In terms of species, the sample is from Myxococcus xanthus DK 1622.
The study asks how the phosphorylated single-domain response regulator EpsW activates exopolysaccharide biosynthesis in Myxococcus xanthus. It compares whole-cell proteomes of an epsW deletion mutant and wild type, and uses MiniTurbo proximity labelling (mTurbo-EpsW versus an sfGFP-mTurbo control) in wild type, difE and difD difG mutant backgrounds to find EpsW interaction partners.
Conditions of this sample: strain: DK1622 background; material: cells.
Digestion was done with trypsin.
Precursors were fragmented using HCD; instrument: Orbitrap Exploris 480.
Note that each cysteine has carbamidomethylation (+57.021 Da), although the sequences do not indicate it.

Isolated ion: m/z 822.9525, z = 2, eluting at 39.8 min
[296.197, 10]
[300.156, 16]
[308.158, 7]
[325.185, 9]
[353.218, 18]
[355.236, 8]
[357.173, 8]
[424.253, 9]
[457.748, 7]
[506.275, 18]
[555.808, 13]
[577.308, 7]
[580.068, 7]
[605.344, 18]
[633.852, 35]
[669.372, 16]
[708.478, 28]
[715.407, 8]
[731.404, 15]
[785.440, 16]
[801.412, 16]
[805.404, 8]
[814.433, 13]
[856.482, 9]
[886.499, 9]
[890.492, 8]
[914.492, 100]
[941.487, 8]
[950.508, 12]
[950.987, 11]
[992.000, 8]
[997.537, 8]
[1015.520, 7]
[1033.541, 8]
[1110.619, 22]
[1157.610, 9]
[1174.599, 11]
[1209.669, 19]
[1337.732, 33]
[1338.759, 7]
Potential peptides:
  RDTVDTLLPVVGAFAA (90%)
PTMs: none
Bonds covered: 7 of 15
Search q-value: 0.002
Source protein: YtxH domain-containing protein (MXAN_2720, Q1D8T6)
Location: 25-40
Organism: Myxococcus xanthus
Observed mass: 1643.890 Da
Assignments: b8 (914.492) | b12 2+ (633.852) | b13 (1337.732) | b10 (1110.619) | b11 (1209.669) | b11 2+ (605.344) | b9 2+ (506.275) | internal-PVVG (353.218) | b7 (801.412) | b13 2+ (669.372) | y8 (731.404) | precursor-NH3 2+ (814.433) | b10 2+ (555.808) | internal-PVV (296.197) | internal-PVVGA (424.253) | a8 (886.499) | b8 2+ (457.748) | y3 (308.158)